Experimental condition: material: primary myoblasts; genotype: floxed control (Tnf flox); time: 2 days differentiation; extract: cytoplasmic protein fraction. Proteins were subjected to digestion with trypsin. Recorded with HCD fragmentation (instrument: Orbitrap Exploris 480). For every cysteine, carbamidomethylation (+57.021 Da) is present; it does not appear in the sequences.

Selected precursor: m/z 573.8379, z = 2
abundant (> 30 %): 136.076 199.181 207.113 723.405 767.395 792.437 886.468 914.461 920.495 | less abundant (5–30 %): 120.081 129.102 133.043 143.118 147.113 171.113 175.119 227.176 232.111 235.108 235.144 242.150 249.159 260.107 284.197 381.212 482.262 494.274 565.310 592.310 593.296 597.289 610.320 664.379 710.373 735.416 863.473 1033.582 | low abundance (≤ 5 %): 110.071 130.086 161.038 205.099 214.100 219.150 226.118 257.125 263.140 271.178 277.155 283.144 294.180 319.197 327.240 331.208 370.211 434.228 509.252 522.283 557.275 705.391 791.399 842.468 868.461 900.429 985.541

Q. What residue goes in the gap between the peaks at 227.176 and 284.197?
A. The gap amounts to 57.021; the matching residue is glycine (G) at residue mass 57.021.

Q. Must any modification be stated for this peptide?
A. No.

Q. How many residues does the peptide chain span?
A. A total of 12 residues.

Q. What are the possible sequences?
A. LLGAGAVAYGVR (confidence 0.99)

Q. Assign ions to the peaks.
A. 136.08 imm(Y) | 143.12 LG-CO internal | 171.11 LG internal | 175.12 y1 | 199.18 a2 | 207.11 AY-CO internal | 227.18 b2 | 235.11 AY internal | 242.15 LGA internal | 257.13 GAGA internal | 284.20 b3 | 331.21 y3 | 494.27 y4 | 565.31 y5 | 664.38 y6 | 735.42 y7 | 792.44 y8 | 863.47 y9 | 920.50 y10 | 1033.58 y11